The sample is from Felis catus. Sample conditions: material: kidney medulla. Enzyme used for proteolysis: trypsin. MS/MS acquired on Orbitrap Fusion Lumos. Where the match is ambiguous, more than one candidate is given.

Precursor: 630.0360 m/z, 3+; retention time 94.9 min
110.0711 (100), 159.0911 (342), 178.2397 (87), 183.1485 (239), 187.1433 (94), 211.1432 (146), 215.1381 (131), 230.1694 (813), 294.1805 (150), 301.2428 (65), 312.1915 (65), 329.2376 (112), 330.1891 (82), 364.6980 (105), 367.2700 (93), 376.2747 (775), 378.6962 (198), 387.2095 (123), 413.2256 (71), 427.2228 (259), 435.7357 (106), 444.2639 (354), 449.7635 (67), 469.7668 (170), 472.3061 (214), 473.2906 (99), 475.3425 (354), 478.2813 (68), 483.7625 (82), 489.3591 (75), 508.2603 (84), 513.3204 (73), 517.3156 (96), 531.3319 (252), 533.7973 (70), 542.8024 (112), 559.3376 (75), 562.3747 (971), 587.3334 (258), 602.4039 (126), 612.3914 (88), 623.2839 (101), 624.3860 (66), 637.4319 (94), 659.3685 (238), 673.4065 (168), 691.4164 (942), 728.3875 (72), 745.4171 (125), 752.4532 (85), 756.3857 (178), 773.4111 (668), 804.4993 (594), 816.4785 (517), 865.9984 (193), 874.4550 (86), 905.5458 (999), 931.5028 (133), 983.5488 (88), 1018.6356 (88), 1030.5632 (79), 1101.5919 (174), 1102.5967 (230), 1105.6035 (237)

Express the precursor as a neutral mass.
M = (m/z − 1.00728) × 3 = 1887.086 Da.

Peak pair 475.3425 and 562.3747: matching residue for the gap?
The gap is 87.0322, which matches serine (S), residue mass 87.0320.

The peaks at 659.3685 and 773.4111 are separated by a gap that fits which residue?
The spacing of 114.0426 matches asparagine (N), whose residue mass is 114.0429.

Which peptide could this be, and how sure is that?
WDK[TMT6plex]NPLTLESVK[TMT6plex]
Certainty: 99%
Competing matches: none

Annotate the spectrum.
905.5458 [y(6)], 562.3747 [y(3)], 691.4164 [y(4)], 230.1694 [intact tag], 376.2747 [y(1)], 773.4111 [b(4)], 804.4993 [y(5)], 475.3425 [y(2)], 159.0911 [W immonium], 427.2228 [b(5)-NH3(2+)], 587.3334 [int. DK[TMT6plex]N], 183.1485 [int. PL-CO], 659.3685 [b(3)], 472.3061 [int. K[TMT6plex]N], 378.6962 [b(4)-NH3(2+)], 756.3857 [b(4)-NH3], 673.4065 [y(4)-H2O], 294.1805 [int. PLT-H2O], 211.1432 [int. PL], 215.1381 [int. LT], 745.4171 [a(4)], 387.2095 [b(4)(2+)], 542.8024 [b(7)(2+)], 435.7357 [b(5)(2+)], 473.2906 [int. DK[TMT6plex]], 187.1433 [int. LT-CO], 983.5488 [b(6)], 1018.6356 [y(7)], 330.1891 [b(3)(2+)], 483.7625 [b(6)-NH3(2+)], 533.7973 [b(7)-H2O(2+)], 312.1915 [int. PLT]

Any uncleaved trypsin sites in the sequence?
Missed cleavage count: 1; located after K3.

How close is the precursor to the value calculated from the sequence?
Compared with the calculated m/z (630.0363), the error amounts to -0.5 ppm.